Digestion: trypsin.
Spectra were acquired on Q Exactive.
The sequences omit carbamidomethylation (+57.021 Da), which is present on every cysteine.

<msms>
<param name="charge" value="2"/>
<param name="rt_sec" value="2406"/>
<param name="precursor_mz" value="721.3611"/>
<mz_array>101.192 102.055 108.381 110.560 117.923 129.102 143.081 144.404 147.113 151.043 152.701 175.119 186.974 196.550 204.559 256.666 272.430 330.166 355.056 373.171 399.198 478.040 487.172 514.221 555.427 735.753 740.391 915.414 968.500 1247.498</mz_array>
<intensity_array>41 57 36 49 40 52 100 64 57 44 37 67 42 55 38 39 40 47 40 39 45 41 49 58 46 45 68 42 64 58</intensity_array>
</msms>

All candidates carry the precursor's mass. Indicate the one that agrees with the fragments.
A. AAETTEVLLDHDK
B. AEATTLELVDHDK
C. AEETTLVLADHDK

Option A. Count of matched b and y ions: 7 for A, 5 for B and 3 for C.

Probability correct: 99%
Marked peaks: 143.081 b2, 740.391 y6, 968.500 y8, 514.221 y4, 147.113 y1, 102.055 immonium E, 129.102 y1-18, 330.166 int. TEV, 399.198 y3, 373.171 b4